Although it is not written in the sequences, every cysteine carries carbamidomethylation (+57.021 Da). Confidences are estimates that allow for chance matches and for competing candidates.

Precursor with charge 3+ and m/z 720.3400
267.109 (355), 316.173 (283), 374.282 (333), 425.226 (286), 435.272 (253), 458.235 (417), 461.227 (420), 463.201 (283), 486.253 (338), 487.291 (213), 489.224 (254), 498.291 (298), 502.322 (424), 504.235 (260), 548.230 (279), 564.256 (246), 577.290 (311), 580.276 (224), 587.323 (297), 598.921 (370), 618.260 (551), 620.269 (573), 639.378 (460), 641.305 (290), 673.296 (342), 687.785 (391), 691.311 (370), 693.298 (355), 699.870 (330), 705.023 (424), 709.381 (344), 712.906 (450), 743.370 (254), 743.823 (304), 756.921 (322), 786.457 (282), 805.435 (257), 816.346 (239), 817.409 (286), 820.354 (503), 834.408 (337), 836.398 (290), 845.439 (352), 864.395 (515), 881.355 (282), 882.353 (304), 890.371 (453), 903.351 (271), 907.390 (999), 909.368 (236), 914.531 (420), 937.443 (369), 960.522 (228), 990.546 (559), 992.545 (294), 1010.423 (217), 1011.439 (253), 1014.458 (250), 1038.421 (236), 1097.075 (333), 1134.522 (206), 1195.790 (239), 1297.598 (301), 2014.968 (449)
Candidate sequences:
1. RYGGEGAESMMGFFHELLK 0.99
Modified residues: none
Formula: C96H143N25O28S2
Calculated monoisotopic mass: 2157.9976 Da
Precursor mass error: +0.3 ppm
Cleavages seen: 9 of 18
Protein: 2-oxoadipate dehydrogenase complex component E1 (Dhtkd1, A2ATU0)
Position in protein: 190-208
Observed mass: 2157.998 Da
Peaks accounted for: 907.390 [b9], 620.269 [b6], 990.546 [y8], 820.354 [b8], 639.378 [y5], 890.371 [b9-NH3], 502.322 [y4], 691.311 [b7], 673.296 [b7-H2O], 786.457 [y6], 489.224 [int. GFFH], 1038.421 [b10]

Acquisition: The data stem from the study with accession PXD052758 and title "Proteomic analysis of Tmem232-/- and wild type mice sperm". Origin (species): Mus musculus. Sample details: material: sperm from caudal epididymis; time: 8 weeks old; multiplexed genotypes: Tmem232 knockout and wild type. Proteins were digested with trypsin. Spectrometer: timsTOF Pro. The software merged each recognised isotope cluster into one peak at charge 1.